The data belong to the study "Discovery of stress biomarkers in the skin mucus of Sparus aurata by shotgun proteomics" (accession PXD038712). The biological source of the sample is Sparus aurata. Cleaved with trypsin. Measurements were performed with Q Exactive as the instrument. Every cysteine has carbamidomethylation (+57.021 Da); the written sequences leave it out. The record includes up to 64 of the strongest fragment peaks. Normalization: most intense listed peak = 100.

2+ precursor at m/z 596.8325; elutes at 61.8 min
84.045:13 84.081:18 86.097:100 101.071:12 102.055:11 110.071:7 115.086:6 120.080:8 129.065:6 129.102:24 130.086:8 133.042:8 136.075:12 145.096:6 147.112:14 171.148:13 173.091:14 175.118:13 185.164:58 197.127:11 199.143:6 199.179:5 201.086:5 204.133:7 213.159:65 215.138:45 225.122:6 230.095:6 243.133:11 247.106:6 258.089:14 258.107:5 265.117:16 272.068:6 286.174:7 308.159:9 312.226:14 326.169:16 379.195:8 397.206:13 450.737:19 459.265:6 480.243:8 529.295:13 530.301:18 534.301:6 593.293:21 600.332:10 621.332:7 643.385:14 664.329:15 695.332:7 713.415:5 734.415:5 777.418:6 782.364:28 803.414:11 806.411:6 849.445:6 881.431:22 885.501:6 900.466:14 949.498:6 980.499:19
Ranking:
1. VLVVSSQFEGK [99%]
PTMs: none
Elemental formula: C54H89N13O17
Theoretical neutral mass: 1191.6499 Da
Precursor mass error: +0.4 ppm
Share of listed intensity explained: 49%
Bond coverage: 7 of 10
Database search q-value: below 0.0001
Precursor neutral mass: 1191.650 Da
Stretches of unproven order: V1-L2, S6-Q7, F8-E9
What each peak is: y1 at 147.112, y2 at 204.133, y4 at 480.243, y6 at 695.332, y7 at 782.364, y8 at 881.431, y9 at 980.499, b2 at 213.159, b3 at 312.226, b7 at 713.415, y1-H2O at 129.102, y1-NH3 at 130.086, a2 at 185.164, internal VVS at 286.174, imm E-H2O at 84.045, imm K-NH3 at 84.081, imm L/I at 86.097, imm Q at 101.071, imm E at 102.055, imm F at 120.080